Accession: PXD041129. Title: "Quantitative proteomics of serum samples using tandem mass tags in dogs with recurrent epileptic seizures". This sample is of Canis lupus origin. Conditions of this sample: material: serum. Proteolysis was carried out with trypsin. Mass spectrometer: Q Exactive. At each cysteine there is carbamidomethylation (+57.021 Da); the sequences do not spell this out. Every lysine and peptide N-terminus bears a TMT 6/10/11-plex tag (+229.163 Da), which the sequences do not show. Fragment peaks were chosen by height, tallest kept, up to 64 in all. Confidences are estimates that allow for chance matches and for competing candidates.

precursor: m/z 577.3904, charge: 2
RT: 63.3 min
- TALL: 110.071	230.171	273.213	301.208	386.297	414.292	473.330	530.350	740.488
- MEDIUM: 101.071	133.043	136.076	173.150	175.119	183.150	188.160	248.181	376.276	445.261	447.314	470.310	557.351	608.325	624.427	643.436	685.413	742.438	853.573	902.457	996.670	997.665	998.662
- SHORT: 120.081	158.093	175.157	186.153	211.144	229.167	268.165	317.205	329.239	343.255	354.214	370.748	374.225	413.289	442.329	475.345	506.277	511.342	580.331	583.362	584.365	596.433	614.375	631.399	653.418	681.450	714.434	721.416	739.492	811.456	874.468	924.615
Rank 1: AIPIGPK, probability 0.99
Chemical formula: C49[13C]8H98N10[15N]2O12 | Calculated monoisotopic mass: 1152.7636 Da | Bonds covered: 6 of 6 | Species: Canis lupus | Precursor neutral mass: 1152.766 Da | Termini: one end was not made by the enzyme
Ions assigned:
301.208	b1
230.171	cleaved tag
740.488	y5
414.292	b2
530.350	y3
386.297	a2
273.213	a1
473.330	y2
376.276	y1
643.436	y4
183.150	int IP-CO
624.427	b4
853.573	y6
681.450	b5
511.342	b3
211.144	int IP
596.433	a4
370.748	y5 2+
268.165	int PIG